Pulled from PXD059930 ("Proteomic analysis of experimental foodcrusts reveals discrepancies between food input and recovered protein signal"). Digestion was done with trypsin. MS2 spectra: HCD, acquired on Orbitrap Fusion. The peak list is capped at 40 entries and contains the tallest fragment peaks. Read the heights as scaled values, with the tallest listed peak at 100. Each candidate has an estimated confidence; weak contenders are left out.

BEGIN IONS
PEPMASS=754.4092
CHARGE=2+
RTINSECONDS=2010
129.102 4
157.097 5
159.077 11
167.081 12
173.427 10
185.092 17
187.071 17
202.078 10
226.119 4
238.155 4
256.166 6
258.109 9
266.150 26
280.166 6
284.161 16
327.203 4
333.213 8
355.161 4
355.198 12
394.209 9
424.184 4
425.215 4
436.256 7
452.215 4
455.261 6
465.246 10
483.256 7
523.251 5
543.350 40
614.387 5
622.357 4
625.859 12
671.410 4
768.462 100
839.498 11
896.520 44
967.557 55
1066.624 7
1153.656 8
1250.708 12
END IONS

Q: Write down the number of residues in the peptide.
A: 17 residues long.

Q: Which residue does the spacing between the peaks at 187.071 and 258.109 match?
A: The gap equals 71.038 and corresponds to alanine (A), which has a residue mass of 71.037.

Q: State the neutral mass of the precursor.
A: The expression (m/z − 1.00728) × 2 evaluates to 1506.804 Da.

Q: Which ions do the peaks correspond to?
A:
- 333.21: y3
- 543.35: y5
- 614.39: y6
- 671.41: y7
- 768.46: y8
- 839.50: y9
- 896.52: y10
- 967.56: y11
- 1066.62: y12
- 1153.66: y13
- 1250.71: y14
- 625.86: y14^2+
- 187.07: b2
- 258.11: b3
- 355.16: b4
- 129.10: y1-H2O
- 424.18: b5-H2O
- 523.25: b6-H2O
- 159.08: a2
- 157.10: PS-CO internal
- 167.08: PS-H2O internal
- 185.09: PS internal
- 226.12: GAP internal
- 266.15: PSV-H2O internal
- 284.16: PSV internal
- 355.20: APSV internal
- 436.26: PGAPI internal
- 483.26: PSVAGA internal

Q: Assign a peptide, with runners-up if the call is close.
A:
- DAAPSVAGAPGAPISVK (high)

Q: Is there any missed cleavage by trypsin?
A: No missed cleavages.